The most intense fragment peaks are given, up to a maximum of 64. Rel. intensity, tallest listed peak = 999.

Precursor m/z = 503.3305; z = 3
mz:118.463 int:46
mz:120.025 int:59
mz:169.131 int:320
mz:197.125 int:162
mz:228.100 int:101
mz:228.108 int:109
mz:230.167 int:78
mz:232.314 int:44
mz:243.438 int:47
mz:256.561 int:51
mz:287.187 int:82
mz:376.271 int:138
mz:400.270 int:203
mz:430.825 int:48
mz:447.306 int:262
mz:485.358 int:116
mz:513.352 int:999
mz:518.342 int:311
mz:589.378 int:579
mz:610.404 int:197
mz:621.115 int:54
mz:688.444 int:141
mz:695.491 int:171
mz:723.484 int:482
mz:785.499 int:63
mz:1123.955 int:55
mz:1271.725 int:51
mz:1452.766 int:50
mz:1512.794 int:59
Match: (+229.16)-GLLPIPVAAAK(+229.16) - 0.99
Modifications: a TMT 6/10/11-plex tag on the N-terminus and a TMT 6/10/11-plex tag on K11
Molecular formula: C66[13C]8H128N14[15N]2O16
Calculated mass: 1506.9903 Da
Mass error: -13.7 ppm
Intensity explained: 85%
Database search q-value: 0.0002
Source protein: Calcium uptake protein 3, mitochondrial (Micu3, Q9CTY5)
Location: 108-118
Species: Mus musculus
Precursor neutral mass: 1506.970 Da
Residues the ladder does not order: none
What each peak is: 169.131 int PV-CO, 197.125 int PV, 230.167 tag ion, 287.187 b1, 376.271 y1, 400.270 b2, 447.306 y2, 485.358 a3, 513.352 b3, 518.342 y3, 589.378 y4, 610.404 b4, 688.444 y5, 695.491 a5, 723.484 b5, 785.499 y6

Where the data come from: The origin of the sample is Mus musculus. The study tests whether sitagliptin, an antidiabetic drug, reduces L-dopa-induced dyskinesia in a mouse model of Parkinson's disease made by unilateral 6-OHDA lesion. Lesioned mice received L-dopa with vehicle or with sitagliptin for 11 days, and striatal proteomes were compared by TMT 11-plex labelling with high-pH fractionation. Experimental condition: run type: fraction series; material: striatum; mixed conditions: vehicle + L-dopa and sitagliptin + L-dopa; fraction: fraction 09. The digesting enzyme was trypsin. Acquisition details: instrument Orbitrap Exploris 240, fragmentation HCD.